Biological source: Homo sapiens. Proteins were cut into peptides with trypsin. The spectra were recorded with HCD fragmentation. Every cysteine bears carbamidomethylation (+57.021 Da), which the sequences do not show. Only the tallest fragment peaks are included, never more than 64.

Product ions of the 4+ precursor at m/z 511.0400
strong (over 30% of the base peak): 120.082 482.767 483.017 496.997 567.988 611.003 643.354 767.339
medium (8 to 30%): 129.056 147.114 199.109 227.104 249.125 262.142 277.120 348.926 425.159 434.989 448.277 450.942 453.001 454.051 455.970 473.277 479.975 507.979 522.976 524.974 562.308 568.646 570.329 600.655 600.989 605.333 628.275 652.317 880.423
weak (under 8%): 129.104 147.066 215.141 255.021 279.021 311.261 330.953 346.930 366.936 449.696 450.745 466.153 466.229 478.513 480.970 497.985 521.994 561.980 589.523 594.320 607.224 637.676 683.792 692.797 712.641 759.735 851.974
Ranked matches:
#1 IPEETEEPIRPRPPRPK 0.90
Mods: none | Chemical formula: C90H149N27O27 | Monoisotopic mass: 2040.1116 Da | Share of listed intensity explained: 39% | Backbone bonds with an ion: 6 of 16 | Source protein: Anthrax toxin receptor 2 (ANTXR2, P58335) | Taxon: Homo sapiens | Measured neutral mass: 2040.131 Da
Fragment ions:
147.114	y1
448.277	y11+++
524.974	y13+++
567.988	y14+++
611.003	y15+++
643.354	y16+++
482.767	y16++++
129.104	y1-H2O
483.017	y16++++ M+1